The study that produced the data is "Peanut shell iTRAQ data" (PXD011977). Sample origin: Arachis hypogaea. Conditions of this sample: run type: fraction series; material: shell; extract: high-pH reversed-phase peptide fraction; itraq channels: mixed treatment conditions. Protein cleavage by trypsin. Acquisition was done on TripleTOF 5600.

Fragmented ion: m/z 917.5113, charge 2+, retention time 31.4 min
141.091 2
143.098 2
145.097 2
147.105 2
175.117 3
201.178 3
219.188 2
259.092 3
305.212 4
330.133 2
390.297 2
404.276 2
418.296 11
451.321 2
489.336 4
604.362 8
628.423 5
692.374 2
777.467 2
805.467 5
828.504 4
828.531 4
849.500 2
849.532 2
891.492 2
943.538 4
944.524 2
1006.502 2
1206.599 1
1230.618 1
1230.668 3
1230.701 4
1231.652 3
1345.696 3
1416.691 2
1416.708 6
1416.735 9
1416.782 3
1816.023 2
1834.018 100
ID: [iTRAQ8plex]-IADTADDAEALGVIR (confidence 0.99)
Modifications: an iTRAQ 8-plex tag on the N-terminus
Elemental formula: C71[13C]7H132N21[15N]O28
Theoretical neutral mass: 1832.9787 Da
Precursor error: +16.0 ppm
Backbone bonds with an ion: 7 of 14
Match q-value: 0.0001
Taxon: Arachis hypogaea
Neutral mass: 1833.008 Da
Order not shown by the fragments: T4-D6, A8-E9, A10-I14
Assigned peaks:
- y1, 175.117
- tag ion, 305.212
- a1, 390.297
- b1, 418.296
- b2, 489.336
- b3, 604.362
- y6, 628.423
- y8, 828.504
- y9, 943.538
- b7, 1006.502
- b9, 1206.599
- y12, 1230.618
- y14, 1416.691